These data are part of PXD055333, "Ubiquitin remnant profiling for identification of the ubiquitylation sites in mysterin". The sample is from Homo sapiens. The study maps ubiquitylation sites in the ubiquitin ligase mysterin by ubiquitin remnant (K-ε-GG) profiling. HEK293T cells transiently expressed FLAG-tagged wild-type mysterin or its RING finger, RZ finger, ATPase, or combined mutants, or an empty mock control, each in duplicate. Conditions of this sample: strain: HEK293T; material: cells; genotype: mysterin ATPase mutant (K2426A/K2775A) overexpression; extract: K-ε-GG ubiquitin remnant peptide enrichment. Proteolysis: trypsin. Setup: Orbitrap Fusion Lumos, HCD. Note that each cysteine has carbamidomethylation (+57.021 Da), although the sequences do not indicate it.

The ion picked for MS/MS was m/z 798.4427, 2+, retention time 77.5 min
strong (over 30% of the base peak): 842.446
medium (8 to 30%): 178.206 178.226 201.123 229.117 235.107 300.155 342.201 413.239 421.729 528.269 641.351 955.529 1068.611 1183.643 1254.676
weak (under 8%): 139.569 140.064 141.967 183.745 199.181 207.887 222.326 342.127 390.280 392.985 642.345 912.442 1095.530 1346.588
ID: DILADLIPK(gg)EQAR [0.99]
Mods: a diglycine remnant of ubiquitin on K9 | Formula: C69H118N20O23 | Intensity explained: 70% | Bond coverage: 6 of 12 | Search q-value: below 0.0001 | Protein match: Citrate synthase, mitochondrial (CS, O75390) | Taxon: Homo sapiens | Observed mass: 1594.871 Da | Order not fixed by the main ion series: D1-I2, P8-R13
Annotated peaks: 201.12 (a2) | 229.12 (b2) | 300.16 (internal LAD) | 342.20 (b3) | 413.24 (b4) | 421.73 (y6^2+) | 528.27 (b5) | 641.35 (b6) | 842.45 (y6) | 955.53 (y7) | 1068.61 (y8) | 1183.64 (y9) | 1254.68 (y10)